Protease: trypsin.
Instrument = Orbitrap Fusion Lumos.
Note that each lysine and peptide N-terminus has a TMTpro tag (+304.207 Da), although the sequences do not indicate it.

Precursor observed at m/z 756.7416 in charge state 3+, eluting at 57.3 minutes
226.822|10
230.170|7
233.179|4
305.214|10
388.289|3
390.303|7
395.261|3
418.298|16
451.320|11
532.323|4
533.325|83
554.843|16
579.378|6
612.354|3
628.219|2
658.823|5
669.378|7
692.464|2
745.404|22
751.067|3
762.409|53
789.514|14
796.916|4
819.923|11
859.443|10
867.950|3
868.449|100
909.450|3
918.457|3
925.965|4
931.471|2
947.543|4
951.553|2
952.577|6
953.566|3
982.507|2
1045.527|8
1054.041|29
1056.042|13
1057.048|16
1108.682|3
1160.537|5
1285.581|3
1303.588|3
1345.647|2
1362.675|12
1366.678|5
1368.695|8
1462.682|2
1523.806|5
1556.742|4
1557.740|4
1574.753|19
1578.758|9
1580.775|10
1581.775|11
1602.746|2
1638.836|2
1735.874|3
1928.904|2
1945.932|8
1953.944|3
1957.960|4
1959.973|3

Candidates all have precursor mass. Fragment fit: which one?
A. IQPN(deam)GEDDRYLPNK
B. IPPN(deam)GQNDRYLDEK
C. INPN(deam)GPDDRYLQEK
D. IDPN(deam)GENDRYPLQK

Candidate D, IDPN(deam)GENDRYPLQK.

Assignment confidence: firm, 99%
Annotation:
451.320 → y1
579.378 → y2
692.464 → y3
789.514 → y4
395.261 → y4^2
952.577 → y5
1108.682 → y6
554.843 → y6^2
612.354 → y7^2
669.378 → y8^2
1523.806 → y10
762.409 → y10^2
1638.836 → y11
819.923 → y11^2
868.449 → y12^2
925.965 → y13^2
418.298 → b1
533.325 → b2
745.404 → b4
931.471 → b6
1160.537 → b8
658.823 → b9^2
909.450 → b13^2
859.443 → y12-18^2
1462.682 → b10-17
390.303 → a1
751.067 → prec-17^3
628.219 → int PN(deam)GEND
305.214 → cleaved tag